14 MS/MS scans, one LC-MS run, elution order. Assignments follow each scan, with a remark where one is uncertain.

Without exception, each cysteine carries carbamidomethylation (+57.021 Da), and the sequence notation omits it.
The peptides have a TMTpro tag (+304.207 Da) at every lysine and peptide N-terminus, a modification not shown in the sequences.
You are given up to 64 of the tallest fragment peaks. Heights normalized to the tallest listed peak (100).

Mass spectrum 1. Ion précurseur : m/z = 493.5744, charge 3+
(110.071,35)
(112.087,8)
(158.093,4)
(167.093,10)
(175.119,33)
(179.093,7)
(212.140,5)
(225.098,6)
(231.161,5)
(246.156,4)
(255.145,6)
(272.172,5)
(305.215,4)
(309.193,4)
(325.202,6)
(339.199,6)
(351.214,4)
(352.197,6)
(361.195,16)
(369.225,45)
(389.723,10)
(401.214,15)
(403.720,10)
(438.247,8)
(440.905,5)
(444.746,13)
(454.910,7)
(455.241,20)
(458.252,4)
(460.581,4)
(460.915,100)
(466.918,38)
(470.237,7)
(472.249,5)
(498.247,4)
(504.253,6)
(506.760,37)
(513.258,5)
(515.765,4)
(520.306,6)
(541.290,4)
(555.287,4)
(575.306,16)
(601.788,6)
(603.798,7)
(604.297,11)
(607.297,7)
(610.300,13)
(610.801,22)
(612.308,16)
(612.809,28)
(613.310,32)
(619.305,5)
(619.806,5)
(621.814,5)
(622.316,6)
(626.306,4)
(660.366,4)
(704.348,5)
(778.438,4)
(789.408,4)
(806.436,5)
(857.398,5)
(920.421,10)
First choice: RSEEHS[Phospho]PPR (0.99)
Annotation: 110.071: immonium H | 112.087: immonium R-NH3 | 158.093: y1-NH3 | 175.119: y1 | 231.161: b1^2+ | 255.145: y2-NH3 | 272.172: y2 | 305.215: whole tag | 339.199: b3^2+ | 351.214: y3-H2O | 352.197: y3-NH3 | 369.225: y3 | 403.720: b4^2+ | 438.247: y4-H3PO4 | 460.915: parent-H3PO4^3+ | 472.249: b5^2+ | 506.760: b6-H3PO4^2+ | 555.287: b7-H3PO4^2+ | 575.306: y5-H3PO4 | 660.366: b3-NH3 | 704.348: y6-H3PO4 | 778.438: a4 | 789.408: b4-NH3 | 806.436: b4 | 920.421: y8-H3PO4

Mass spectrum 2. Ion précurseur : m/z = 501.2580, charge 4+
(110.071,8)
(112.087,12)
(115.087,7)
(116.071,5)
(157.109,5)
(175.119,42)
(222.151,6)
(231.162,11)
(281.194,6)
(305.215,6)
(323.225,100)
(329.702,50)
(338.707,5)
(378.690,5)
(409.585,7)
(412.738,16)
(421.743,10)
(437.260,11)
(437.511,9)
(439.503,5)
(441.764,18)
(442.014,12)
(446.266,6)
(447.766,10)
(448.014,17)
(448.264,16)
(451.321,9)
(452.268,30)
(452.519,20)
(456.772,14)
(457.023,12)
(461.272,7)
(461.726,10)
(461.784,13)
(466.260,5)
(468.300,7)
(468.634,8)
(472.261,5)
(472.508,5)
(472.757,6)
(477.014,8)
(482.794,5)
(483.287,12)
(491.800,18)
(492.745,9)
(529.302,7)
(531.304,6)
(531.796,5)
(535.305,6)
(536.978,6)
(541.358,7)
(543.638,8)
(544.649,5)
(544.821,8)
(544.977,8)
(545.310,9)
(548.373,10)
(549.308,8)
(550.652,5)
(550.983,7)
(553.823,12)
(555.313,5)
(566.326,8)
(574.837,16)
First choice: RQS[Phospho]PS[Phospho]PSTRPIRR (0.65); alternatively RQS[Phospho]PSPS[Phospho]TRPIRR (0.15); alternatively RQS[Phospho]PSPST[Phospho]RPIRR (0.05)
Annotation (top candidate): 112.087: immonium R-NH3 | 157.109: y1-H2O | 175.119: y1 | 231.162: b1^2+ | 305.215: whole tag | 329.702: b3-H3PO4^2+ | 378.690: b3^2+ | 461.726: b5-H3PO4^2+ | 482.794: y8-H2O^2+ | 483.287: y8-NH3^2+ | 491.800: y8^2+ | 541.358: y4 | 574.837: y10-H3PO4^2+

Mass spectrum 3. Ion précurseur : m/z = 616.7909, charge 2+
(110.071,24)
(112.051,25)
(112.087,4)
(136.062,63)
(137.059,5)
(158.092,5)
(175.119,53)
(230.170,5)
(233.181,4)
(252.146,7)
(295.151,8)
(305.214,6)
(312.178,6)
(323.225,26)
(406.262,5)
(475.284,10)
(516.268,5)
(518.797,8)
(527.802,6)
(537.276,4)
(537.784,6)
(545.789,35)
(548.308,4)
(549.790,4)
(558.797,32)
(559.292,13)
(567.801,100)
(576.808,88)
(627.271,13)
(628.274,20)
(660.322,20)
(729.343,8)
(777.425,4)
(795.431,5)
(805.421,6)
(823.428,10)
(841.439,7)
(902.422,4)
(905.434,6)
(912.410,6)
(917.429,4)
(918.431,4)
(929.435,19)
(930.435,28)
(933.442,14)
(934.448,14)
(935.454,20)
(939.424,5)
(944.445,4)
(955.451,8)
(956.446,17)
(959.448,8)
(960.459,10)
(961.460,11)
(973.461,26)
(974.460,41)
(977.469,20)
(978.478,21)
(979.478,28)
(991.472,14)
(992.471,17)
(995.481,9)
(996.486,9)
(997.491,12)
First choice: TS[Phospho]GSGFHR (0.95)
Annotation: 110.071: immonium H | 112.087: immonium R-NH3 | 158.092: y1-NH3 | 175.119: y1 | 295.151: y2-NH3 | 305.214: whole tag | 312.178: y2 | 406.262: b1 | 475.284: b2-H3PO4 | 516.268: y4 | 567.801: parent-H3PO4^2+ | 660.322: y6 | 729.343: y7-H3PO4 | 823.428: b6-H3PO4

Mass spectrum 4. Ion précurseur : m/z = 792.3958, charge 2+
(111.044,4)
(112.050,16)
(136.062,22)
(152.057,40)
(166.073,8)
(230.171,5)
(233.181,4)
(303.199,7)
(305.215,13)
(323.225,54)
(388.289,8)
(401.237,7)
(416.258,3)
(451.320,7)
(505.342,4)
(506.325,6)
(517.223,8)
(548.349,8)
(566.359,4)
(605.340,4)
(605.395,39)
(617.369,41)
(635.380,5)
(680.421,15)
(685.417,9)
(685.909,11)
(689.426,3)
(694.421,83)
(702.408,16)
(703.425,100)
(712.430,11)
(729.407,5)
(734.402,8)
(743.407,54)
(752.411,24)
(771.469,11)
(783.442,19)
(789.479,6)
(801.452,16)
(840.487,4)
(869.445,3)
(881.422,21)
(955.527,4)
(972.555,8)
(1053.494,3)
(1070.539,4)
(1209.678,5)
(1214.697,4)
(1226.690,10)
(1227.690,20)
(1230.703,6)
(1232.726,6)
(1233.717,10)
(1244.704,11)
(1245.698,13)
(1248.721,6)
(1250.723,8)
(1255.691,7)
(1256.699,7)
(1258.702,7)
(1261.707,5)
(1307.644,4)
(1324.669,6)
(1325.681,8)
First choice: SRS[Phospho]PS[Phospho]PGK (0.95)
Annotation: 305.215: whole tag | 451.320: y1 | 548.349: b2 | 605.395: y3 | 617.369: b3-H3PO4 | 743.407: parent-H3PO4^2+ | 771.469: y5-H3PO4 | 869.445: y5 | 881.422: b5-H3PO4

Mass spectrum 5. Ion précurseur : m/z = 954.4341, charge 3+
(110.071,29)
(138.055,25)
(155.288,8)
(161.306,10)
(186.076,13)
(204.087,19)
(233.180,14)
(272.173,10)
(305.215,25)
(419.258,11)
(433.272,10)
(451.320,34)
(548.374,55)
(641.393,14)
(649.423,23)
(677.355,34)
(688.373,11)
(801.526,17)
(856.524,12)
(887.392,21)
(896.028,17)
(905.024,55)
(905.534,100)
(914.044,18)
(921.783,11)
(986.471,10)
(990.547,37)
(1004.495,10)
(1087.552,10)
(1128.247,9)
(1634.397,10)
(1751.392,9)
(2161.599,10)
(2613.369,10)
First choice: NGSNPETTTSGGCHS[Phospho]PEDTPK (0.55); alternatively NGSNPETTTS[Phospho]GGCHSPEDTPK (0.15); alternatively NGSNPETT[Phospho]TSGGCHSPEDTPK (0.10); alternatively NGSNPETTT[Phospho]SGGCHSPEDTPK (0.10)
Annotation (top candidate): 110.071: immonium H | 305.215: whole tag | 419.258: b1 | 451.320: y1 | 548.374: y2 | 649.423: y3 | 677.355: b4 | 887.392: b15-H3PO4^2+ | 921.783: parent-H3PO4^3+ | 990.547: y6 | 1004.495: b7

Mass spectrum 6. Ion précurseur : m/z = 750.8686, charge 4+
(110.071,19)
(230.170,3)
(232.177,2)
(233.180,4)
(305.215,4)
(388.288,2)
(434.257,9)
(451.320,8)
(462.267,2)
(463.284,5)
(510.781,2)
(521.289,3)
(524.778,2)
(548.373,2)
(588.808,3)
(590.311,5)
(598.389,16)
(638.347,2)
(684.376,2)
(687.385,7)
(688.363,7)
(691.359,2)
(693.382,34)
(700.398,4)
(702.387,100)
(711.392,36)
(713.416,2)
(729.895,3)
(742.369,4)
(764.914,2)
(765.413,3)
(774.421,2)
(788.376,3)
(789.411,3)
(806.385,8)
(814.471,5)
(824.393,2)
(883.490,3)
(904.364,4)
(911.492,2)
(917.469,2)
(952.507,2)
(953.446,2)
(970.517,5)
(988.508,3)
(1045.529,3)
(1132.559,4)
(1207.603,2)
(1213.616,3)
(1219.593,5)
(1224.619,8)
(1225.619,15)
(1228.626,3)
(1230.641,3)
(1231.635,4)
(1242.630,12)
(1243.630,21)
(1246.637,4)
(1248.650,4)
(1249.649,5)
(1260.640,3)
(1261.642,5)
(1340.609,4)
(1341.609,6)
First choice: SAPAS[Phospho]PNHAGVLSAHSSGAQTPESLSR (0.90)
Annotation: 110.071: immonium H | 305.215: whole tag | 462.267: y4 | 463.284: b2 | 524.778: b8-H3PO4^2+ | 588.808: b10-H3PO4^2+ | 638.347: b11-H3PO4^2+ | 688.363: y6 | 700.398: b5-H3PO4 | 789.411: y7 | 911.492: b7-H3PO4 | 917.469: y8 | 988.508: y9 | 1045.529: y10 | 1132.559: y11 | 1219.593: y12

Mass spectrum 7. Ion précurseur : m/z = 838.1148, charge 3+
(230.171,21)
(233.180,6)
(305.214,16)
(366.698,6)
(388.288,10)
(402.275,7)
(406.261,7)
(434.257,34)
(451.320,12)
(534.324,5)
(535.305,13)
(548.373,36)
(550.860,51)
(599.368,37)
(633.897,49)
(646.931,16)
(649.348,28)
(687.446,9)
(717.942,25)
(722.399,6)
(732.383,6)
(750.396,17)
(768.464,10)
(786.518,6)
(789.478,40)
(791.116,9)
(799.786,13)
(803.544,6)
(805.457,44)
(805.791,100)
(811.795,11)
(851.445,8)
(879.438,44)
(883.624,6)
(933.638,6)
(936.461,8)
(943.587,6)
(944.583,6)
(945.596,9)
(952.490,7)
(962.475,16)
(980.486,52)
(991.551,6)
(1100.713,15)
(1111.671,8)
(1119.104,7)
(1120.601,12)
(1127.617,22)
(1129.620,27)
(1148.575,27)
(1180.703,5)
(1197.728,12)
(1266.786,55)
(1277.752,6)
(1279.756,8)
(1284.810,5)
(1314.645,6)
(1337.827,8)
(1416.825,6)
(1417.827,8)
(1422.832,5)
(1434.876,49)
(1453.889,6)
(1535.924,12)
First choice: ETNTETPAPS[Phospho]PTVVRPK (0.99)
Annotation: 305.214: whole tag | 402.275: y4^2+ | 406.261: a1 | 434.257: b1 | 451.320: y1 | 535.305: b2 | 548.373: y2 | 550.860: y7^2+ | 633.897: y9-H3PO4^2+ | 649.348: b3 | 687.446: y3-NH3 | 717.942: y11-H3PO4^2+ | 722.399: a4 | 732.383: b4-H2O | 750.396: b4 | 768.464: y12-H3PO4^2+ | 786.518: y4-NH3 | 803.544: y4 | 805.457: parent-H3PO4^3+ | 805.791: parent-H3PO4^3+ isotope | 851.445: a5 | 879.438: b5 | 952.490: a6 | 962.475: b6-H2O | 980.486: b6 | 1100.713: y7 | 1148.575: b8 | 1266.786: y9-H3PO4 | 1314.645: b10-H3PO4 | 1337.827: y10-H3PO4 | 1434.876: y11-H3PO4 | 1535.924: y12-H3PO4

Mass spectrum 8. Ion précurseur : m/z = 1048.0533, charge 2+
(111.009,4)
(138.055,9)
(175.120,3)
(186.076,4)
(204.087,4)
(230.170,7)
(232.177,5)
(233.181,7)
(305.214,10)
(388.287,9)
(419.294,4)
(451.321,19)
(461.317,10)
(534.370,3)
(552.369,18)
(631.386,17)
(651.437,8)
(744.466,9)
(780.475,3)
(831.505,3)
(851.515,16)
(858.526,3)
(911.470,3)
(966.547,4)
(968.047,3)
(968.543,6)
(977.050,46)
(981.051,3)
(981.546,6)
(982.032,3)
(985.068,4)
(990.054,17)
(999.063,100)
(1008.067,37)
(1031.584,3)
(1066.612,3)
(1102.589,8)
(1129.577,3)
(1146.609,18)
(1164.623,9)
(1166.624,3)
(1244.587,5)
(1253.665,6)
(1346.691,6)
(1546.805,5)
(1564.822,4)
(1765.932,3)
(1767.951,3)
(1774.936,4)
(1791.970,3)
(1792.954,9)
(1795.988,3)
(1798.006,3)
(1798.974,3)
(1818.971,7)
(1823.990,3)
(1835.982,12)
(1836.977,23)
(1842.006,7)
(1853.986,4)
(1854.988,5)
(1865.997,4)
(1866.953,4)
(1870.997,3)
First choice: RTS[Phospho]LSAEDAEVTK (0.75); alternatively RT[Phospho]SLSAEDAEVTK (0.25)
Annotation (top candidate): 305.214: whole tag | 451.321: y1 | 461.317: b1 | 534.370: a2 | 552.369: y2 | 631.386: b3-H3PO4 | 651.437: y3 | 744.466: b4-H3PO4 | 780.475: y4 | 831.505: b5-H3PO4 | 851.515: y5 | 911.470: b5-H2O | 966.547: y6 | 999.063: parent-H3PO4^2+ | 1031.584: b7-H3PO4 | 1146.609: b8-H3PO4 | 1166.624: y8 | 1244.587: b8 | 1253.665: y9 | 1346.691: b10-H3PO4 | 1546.805: b12-H3PO4

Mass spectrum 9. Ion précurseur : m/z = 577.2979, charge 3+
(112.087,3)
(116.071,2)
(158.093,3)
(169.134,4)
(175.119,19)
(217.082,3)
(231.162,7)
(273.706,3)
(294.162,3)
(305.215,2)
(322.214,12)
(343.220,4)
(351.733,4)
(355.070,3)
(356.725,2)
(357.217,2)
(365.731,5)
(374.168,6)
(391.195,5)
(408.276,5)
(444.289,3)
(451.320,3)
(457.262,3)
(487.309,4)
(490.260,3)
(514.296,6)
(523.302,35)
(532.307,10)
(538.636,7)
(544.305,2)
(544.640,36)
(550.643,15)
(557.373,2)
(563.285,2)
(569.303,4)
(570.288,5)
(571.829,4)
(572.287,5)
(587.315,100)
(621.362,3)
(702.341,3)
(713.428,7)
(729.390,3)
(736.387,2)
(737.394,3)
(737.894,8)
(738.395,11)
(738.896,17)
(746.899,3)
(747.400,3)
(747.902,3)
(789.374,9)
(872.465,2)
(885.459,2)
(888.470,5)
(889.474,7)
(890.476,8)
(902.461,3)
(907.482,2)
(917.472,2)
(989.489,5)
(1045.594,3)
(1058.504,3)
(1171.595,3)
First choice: RLS[Phospho]SLSDPVSER (0.99)
Annotation: 112.087: immonium R-NH3 | 158.093: y1-NH3 | 175.119: y1 | 217.082: internal SE | 231.162: b1^2+ | 294.162: y5^2+ | 305.215: whole tag | 322.214: b3-H3PO4^2+ | 365.731: b4-H3PO4^2+ | 374.168: y3-NH3 | 391.195: y3 | 490.260: y4 | 523.302: b7-H3PO4^2+ | 544.640: parent-H3PO4^3+ | 557.373: b2-NH3 | 563.285: b7-H2O^2+ | 569.303: y5-H2O | 570.288: y5-NH3 | 571.829: b8-H3PO4^2+ | 572.287: b7^2+ | 587.315: y5 | 621.362: b9-H3PO4^2+ | 702.341: y6 | 789.374: y7 | 902.461: y8 | 989.489: y9 | 1045.594: b7-H3PO4 | 1058.504: y10-H3PO4 | 1171.595: y11-H3PO4

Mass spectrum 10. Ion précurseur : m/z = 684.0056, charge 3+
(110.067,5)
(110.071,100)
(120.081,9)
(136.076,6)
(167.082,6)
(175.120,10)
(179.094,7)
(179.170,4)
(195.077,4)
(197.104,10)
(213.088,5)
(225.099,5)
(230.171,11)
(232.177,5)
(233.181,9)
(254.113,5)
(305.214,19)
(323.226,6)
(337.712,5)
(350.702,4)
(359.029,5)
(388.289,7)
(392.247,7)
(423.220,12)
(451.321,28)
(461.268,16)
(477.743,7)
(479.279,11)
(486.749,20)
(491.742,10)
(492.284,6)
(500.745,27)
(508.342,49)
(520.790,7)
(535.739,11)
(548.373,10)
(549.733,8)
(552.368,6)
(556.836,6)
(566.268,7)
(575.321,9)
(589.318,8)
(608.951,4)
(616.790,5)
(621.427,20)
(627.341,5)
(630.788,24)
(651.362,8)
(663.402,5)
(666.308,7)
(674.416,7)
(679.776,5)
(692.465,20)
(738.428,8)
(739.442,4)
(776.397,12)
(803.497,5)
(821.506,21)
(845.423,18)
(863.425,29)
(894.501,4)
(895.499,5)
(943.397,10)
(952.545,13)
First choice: SSPS[Phospho]MSHMEALGK (0.65); alternatively SS[Phospho]PSMSHMEALGK (0.25); alternatively SSPSMS[Phospho]HMEALGK (0.05)
Annotation (top candidate): 110.071: immonium H | 197.104: internal SH-CO | 225.099: internal SH | 305.214: whole tag | 392.247: b1 | 451.321: y1 | 461.268: b2-H2O | 479.279: b2 | 500.745: b7-H3PO4^2+ | 508.342: y2 | 549.733: b7^2+ | 566.268: b8-H3PO4^2+ | 621.427: y3 | 630.788: b9-H3PO4^2+ | 666.308: b10-H3PO4^2+ | 679.776: b9^2+ | 692.465: y4 | 776.397: b5-H3PO4 | 803.497: y5-H2O | 821.506: y5 | 863.425: b6-H3PO4 | 943.397: b6-H2O | 952.545: y6

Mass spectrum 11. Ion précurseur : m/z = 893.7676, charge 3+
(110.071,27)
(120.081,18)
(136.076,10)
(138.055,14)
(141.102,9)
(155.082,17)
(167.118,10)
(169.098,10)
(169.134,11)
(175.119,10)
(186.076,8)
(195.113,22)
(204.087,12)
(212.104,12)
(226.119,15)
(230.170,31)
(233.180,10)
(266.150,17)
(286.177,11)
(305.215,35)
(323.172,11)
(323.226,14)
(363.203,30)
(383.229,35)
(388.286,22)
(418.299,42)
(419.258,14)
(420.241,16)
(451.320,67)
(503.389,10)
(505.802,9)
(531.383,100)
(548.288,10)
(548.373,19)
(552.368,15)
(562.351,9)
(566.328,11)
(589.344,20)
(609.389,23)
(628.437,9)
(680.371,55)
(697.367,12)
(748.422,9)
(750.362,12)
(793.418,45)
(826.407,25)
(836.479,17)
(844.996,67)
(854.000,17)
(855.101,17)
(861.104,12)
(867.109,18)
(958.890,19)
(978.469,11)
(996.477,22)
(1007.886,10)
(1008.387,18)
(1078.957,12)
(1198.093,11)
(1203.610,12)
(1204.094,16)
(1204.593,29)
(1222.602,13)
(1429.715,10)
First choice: NFMEST[Phospho]PEPRPNEWEK (0.60); alternatively NFMES[Phospho]TPEPRPNEWEK (0.30)
Annotation (top candidate): 120.081: immonium F | 305.215: whole tag | 419.258: b1 | 451.320: y1 | 562.351: y2-H2O | 566.328: b2 | 680.371: y8^2+ | 697.367: b3 | 793.418: y10^2+ | 826.407: b4 | 861.104: parent-H3PO4^3+ | 996.477: b6-H3PO4

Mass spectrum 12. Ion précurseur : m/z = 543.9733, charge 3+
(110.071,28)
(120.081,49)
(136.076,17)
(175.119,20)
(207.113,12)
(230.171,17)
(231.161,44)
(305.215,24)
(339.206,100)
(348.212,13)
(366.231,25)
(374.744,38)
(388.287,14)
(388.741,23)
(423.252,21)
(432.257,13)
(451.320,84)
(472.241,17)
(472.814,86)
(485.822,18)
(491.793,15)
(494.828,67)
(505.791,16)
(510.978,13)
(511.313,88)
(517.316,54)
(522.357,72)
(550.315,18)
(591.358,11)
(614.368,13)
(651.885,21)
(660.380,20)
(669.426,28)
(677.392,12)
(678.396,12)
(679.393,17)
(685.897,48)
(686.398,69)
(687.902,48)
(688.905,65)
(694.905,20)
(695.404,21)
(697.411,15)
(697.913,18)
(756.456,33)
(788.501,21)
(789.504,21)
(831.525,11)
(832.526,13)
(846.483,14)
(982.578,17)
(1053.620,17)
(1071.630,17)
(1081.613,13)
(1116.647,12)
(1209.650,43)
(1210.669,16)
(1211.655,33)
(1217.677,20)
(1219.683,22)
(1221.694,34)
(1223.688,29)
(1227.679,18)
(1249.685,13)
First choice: RFS[Phospho]VSFAK (0.98)
Annotation: 120.081: immonium F | 231.161: b1^2+ | 305.215: whole tag | 339.206: b3-H3PO4^2+ | 388.741: b4-H3PO4^2+ | 432.257: b5-H3PO4^2+ | 451.320: y1 | 472.241: b5-H2O^2+ | 505.791: b6-H3PO4^2+ | 511.313: parent-H3PO4^3+ | 522.357: y2 | 591.358: b2-NH3 | 669.426: y3 | 756.456: y4 | 1081.613: b7-H3PO4

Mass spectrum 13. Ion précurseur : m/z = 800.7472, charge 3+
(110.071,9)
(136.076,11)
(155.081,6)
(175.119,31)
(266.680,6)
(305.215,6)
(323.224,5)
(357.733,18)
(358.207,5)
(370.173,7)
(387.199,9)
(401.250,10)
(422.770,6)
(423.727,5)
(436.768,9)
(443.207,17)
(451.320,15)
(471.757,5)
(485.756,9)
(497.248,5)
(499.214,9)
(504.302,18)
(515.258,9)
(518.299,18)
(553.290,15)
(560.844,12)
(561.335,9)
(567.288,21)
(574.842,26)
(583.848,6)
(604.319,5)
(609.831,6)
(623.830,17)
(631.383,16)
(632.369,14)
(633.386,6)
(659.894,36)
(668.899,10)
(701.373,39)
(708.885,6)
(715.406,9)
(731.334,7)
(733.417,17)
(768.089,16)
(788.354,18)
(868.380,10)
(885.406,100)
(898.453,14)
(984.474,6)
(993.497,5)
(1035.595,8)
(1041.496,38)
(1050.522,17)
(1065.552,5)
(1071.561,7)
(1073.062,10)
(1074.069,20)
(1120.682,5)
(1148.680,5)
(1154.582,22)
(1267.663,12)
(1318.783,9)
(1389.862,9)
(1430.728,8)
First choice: ARLS[Phospho]SAYLLGVPGSEQPDR (0.95)
Annotation: 136.076: immonium Y | 155.081: internal PG | 175.119: y1 | 266.680: b2^2+ | 305.215: whole tag | 323.224: b3^2+ | 357.733: b4-H3PO4^2+ | 370.173: y3-NH3 | 387.199: y3 | 401.250: b5-H3PO4^2+ | 436.768: b6-H3PO4^2+ | 443.207: y8^2+ | 485.756: b6^2+ | 497.248: y4-H2O | 499.214: internal PGSEQ | 515.258: y4 | 518.299: b7-H3PO4^2+ | 567.288: b7^2+ | 574.842: b8-H3PO4^2+ | 623.830: b8^2+ | 631.383: b9-H3PO4^2+ | 659.894: b10-H3PO4^2+ | 708.885: b10^2+ | 731.334: y6 | 768.089: parent-H3PO4^3+ | 788.354: y7 | 868.380: y8-NH3 | 885.406: y8 | 984.474: y9 | 1035.595: b7-H3PO4 | 1041.496: y10 | 1148.680: b8-H3PO4 | 1154.582: y11 | 1267.663: y12 | 1318.783: b10-H3PO4 | 1430.728: y13

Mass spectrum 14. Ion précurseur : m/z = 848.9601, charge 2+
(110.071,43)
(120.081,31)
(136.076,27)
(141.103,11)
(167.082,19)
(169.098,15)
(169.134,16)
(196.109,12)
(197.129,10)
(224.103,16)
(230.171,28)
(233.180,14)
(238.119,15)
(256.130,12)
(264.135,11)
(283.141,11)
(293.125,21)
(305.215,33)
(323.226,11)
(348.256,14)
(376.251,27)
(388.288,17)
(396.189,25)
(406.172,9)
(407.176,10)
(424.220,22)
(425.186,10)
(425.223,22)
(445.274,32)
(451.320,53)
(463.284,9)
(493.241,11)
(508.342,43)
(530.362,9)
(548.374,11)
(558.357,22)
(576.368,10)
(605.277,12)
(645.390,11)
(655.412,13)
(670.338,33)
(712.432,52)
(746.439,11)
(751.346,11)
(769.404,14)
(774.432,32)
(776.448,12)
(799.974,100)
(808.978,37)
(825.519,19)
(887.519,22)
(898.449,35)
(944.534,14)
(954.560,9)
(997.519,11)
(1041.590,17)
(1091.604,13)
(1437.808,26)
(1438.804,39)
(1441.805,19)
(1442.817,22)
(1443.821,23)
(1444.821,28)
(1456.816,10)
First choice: ASLS[Phospho]EIGFGK (0.80); alternatively AS[Phospho]LSEIGFGK (0.15)
Annotation (top candidate): 120.081: immonium F | 305.215: whole tag | 348.256: a1 | 376.251: b1 | 445.274: b2-H2O | 451.320: y1 | 463.284: b2 | 508.342: y2 | 548.374: a3 | 558.357: b3-H2O | 576.368: b3 | 645.390: b4-H3PO4 | 655.412: y3 | 712.432: y4 | 774.432: b5-H3PO4 | 799.974: parent-H3PO4^2+ | 825.519: y5 | 887.519: b6-H3PO4 | 944.534: b7-H3PO4 | 954.560: y6 | 1091.604: b8-H3PO4

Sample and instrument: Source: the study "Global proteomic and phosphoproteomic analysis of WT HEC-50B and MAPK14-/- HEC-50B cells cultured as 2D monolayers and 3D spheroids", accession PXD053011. In terms of species, the sample is from Homo sapiens. Experimental condition: strain: HEC-50B; material: cells; time: 12 days culture; extract: phosphopeptides (Fe-NTA enrichment); mixed conditions: wild type and MAPK14 knockout, 2D monolayer and 3D spheroid; fraction: 3. The peptides come from proteins digested with trypsin. Mass spectrometer: Orbitrap Exploris 480. Fragmentation method: HCD.